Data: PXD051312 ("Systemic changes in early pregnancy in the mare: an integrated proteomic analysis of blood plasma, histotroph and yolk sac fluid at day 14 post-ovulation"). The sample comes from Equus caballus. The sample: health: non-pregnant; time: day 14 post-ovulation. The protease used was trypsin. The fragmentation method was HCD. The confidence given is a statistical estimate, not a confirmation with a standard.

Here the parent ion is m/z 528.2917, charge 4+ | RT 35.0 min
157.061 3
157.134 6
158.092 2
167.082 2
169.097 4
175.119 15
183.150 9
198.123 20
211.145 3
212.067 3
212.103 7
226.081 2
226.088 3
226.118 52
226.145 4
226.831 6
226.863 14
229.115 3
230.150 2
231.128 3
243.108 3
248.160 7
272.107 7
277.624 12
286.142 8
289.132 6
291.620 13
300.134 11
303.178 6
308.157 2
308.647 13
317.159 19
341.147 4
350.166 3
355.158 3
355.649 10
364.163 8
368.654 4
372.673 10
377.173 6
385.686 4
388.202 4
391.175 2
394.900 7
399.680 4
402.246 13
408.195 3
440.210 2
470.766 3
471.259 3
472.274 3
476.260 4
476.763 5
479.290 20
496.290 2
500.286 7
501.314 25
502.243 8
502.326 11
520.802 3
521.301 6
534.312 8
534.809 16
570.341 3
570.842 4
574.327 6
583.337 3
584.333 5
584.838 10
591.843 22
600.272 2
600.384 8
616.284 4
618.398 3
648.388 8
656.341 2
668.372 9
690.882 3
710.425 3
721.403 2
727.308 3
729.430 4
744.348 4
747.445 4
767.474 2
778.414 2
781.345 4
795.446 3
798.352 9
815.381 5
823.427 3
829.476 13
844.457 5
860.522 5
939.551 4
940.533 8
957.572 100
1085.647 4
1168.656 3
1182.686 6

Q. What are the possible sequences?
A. {"C(+57.02)KVNNQALPQPIERTITK": 0.99}

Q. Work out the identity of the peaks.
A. 183.150 [int(LP-CO)]; 198.123 [int(PQ-CO)]; 211.145 [int(LP)]; 226.118 [int(PQ)]; 230.150 [y2-H2O]; 243.108 [b4-NH3^2]; 248.160 [y2]; 272.107 [b2-NH3]; 289.132 [b2]; 300.134 [b5-NH3^2]; 308.647 [b5^2]; 364.163 [b6-NH3^2]; 372.673 [b6^2]; 388.202 [b3]; 394.900 [y10^3]; 399.680 [b7-NH3^2]; 408.195 [b7^2]; 479.290 [y8^2]; 496.290 [int(PIER)]; 500.286 [int(IERT)]; 502.243 [b4]; 534.312 [y9-H2O^2]; 534.809 [y9-NH3^2]; 583.337 [y10-NH3^2]; 591.843 [y10^2]; 600.384 [y5-H2O]; 616.284 [b5]; 618.398 [y5]; 648.388 [y11^2]; 721.403 [int(PQPIER)]; 727.308 [b6-NH3]; 729.430 [y6-H2O]; 744.348 [b6]; 747.445 [y6]; 798.352 [b7-NH3]; 815.381 [b7]; 860.522 [y7]; 939.551 [y8-H2O]; 940.533 [y8-NH3]; 957.572 [y8]; 1182.686 [y10]

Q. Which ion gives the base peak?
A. The peak at m/z 957.572 comes from y8, that is, the last 8 residues (PIERTITK), charge 1+.

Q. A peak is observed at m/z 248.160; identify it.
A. The ion y2 gives the peak at m/z 248.160; it corresponds to the last 2 residues (TK), charge 1+.